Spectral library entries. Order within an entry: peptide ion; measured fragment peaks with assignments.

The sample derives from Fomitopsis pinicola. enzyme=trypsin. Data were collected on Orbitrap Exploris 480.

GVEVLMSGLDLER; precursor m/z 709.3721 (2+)
120.081: 40
124.363: 10
129.102: 35 "a(2)"
136.076: 11
157.097: 15 "b(2)"
169.098: 10
173.129: 11
174.540: 10
175.118: 18 "y(1)"
183.114: 9
186.124: 19
200.139: 9
201.124: 20
226.558: 100
229.121: 11
233.163: 11
234.144: 13
235.824: 9
286.141: 17 "b(3)"
325.183: 9
341.217: 9
348.956: 10
695.636: 8
746.410: 15
747.392: 10
789.412: 22 "y(7)"
792.383: 18
859.485: 16
920.454: 19 "y(8)"
1033.532: 19 "y(9)"
1165.113: 10
ID confidence: high